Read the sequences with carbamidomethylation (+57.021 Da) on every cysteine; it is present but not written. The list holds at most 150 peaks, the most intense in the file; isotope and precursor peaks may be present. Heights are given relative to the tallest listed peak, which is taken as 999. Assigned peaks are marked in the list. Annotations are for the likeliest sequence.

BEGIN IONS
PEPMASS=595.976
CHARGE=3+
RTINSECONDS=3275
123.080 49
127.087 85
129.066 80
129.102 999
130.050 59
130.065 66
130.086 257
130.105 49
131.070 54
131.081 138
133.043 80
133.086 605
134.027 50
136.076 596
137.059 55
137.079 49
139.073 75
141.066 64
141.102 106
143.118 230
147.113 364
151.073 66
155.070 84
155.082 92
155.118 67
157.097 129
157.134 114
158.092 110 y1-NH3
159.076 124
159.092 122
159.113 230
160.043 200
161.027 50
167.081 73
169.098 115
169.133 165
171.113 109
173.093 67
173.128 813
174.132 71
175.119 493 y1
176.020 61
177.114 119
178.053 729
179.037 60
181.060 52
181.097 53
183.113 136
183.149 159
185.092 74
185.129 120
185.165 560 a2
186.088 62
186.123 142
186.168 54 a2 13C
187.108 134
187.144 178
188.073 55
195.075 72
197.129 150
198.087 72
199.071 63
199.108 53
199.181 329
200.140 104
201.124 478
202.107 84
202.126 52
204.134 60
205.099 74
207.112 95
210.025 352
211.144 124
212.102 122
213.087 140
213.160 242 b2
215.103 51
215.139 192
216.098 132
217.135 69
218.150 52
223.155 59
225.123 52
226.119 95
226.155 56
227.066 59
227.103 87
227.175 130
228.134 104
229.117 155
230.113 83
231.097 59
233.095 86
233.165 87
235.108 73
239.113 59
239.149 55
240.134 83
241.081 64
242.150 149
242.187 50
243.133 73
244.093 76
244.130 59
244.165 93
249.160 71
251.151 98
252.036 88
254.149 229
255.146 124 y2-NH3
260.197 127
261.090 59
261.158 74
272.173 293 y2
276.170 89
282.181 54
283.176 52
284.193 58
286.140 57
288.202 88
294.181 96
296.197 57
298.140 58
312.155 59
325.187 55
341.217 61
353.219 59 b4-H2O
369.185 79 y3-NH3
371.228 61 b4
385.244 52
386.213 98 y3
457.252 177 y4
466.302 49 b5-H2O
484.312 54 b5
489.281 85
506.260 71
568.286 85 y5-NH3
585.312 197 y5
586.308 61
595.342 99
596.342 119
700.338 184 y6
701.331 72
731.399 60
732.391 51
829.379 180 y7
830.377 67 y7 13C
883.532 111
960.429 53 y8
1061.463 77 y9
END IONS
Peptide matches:
  VIASLLQTMEDQANPR | almost certain
Formula: C75H128N22O26S
Calculated mass: 1784.9091 Da
Explained intensity: 17%
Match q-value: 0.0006
Precursor neutral mass: 1784.906 Da
Order taken from the database: V1-I2, A3-S4, L6-Q7

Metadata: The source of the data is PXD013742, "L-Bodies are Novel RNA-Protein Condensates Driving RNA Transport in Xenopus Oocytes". The sample analysed here came from Xenopus laevis. Formaldehyde cross-linked oocyte lysate, Sephacryl S400 size-exclusion, immunoprecipitation of void fractions, tryptic digestion, C18 Sep-Pak desalting; 90 min reversed-phase C18 gradient on Agilent 1200 HPLC with Q Exactive Plus. Conditions of this sample: material: oocyte lysate, cross-linked, size-exclusion void-volume fractions; time: stage II oocyte. The peptides result from digestion with trypsin.